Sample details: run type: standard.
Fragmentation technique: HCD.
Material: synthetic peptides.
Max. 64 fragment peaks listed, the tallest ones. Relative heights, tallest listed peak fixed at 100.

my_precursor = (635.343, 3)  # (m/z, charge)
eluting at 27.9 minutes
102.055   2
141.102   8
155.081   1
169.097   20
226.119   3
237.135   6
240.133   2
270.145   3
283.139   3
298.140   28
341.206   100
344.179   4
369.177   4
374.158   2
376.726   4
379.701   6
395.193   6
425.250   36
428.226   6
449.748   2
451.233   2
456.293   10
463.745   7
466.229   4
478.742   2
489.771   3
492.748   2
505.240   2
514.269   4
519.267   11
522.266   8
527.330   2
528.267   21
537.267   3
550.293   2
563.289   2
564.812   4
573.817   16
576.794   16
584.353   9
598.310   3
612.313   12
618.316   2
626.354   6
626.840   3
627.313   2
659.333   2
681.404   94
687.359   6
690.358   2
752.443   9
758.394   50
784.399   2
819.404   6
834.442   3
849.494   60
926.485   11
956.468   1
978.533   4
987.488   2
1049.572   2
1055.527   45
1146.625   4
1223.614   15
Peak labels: y(4) at 456.293 | y(5) +A at 527.330 | y(6) +G at 584.353 | y(7) +P at 681.404 | y(7)(2+) at 341.206 | y(8) +A at 752.443 | y(8)(2+) at 376.726 | y(9) +P at 849.494 | y(9)(2+) at 425.250 | y(10) +E at 978.533 | y(10)(2+) at 489.771 | y(11) +A at 1049.572 | y(12) +P at 1146.625 | y(12)(2+) at 573.817 | y(18)(2+) at 834.442 | b(2) +VH at 237.135 | b(5) +PGQ at 519.267 | b(7) +PA at 687.359 | b(7)(2+) at 344.179 | b(8) +A at 758.394 | b(8)(2+) at 379.701 | b(9)(2+) +P at 428.226 | b(10) +A at 926.485 | b(10)(2+) at 463.745 | b(11) +E at 1055.527 | b(11)(2+) at 528.267 | b(12)(2+) +P at 576.794 | b(13) +A at 1223.614 | b(13)(2+) at 612.313 | y(12)-H2O(2+) at 564.812 | b(6)-H2O at 598.310 | internal PA-CO at 141.102 | internal PG at 155.081 | internal PA at 169.097 | internal QP at 226.119 | internal PAA at 240.133 | internal PGQ at 283.139 | internal PAE at 298.140 | internal APAE at 369.177 | internal PAEP at 395.193 | internal PGQPA at 451.233 | internal PAEPA at 466.229 | internal PGQPAA at 522.266 | internal PAAPAE at 537.267 | imm. E at 102.055
Assignment: VHPGQPAAPAEPAPGAPALR
Reliability: near certain, 99%
PTMs: none | Elemental formula: C85H134N26O24 | Calculated monoisotopic mass: 1903.0064 Da | Share of listed intensity explained: 94% | Bond coverage: 12 of 19 | Residues whose order the peaks leave open: V1-H2, P3-Q5, P6-A7, P17-R20